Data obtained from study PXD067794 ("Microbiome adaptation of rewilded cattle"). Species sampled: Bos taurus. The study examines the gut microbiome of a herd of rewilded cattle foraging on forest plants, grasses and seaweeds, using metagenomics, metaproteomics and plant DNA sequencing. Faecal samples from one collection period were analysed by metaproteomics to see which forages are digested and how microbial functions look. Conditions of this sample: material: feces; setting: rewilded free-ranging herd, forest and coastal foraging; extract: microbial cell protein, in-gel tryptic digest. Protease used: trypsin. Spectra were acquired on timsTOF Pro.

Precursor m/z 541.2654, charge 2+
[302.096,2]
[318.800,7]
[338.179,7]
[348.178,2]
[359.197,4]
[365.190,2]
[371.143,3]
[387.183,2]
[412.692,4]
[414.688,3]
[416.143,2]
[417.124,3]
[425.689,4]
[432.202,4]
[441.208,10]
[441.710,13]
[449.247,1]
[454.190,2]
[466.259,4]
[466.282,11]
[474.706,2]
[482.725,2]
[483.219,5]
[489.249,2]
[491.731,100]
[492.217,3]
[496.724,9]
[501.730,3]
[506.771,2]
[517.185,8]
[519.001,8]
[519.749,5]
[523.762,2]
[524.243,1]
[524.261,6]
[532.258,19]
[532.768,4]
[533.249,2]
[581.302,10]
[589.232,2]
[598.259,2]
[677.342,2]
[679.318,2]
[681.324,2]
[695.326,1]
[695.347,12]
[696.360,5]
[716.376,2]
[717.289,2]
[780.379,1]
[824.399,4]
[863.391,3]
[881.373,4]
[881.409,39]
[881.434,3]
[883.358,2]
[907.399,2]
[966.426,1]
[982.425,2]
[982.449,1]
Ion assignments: 338.18: y2+ +YR; 466.28: y3+ +K; 581.30: y4+ +D; 695.35: y5+ +N; 348.18: y5++; 824.40: y6+ +E; 412.69: y6++; 881.41: y7+ +G; 441.21: y7++; 982.45: y8+ +T; 491.73: y8++; 387.18: b4+; 907.40: b8+; 449.25: y3-NH3+; 677.34: y5-H2O+; 863.39: y7-H2O+; 432.20: y7-H2O++; 482.73: y8-H2O++; 483.22: b5-H2O+; 532.26: precursor-H2O++
Peptide: VTGENDKYR
Reliability: secure, 99%
Calculated mass: 1080.5200 Da
Error: -3.5 ppm
Intensity explained: 64%
Protein match: Fibrinogen gamma-B chain (FGG, P12799)
Protein positions: 292-300
Species: Bos taurus
Precursor neutral mass: 1080.516 Da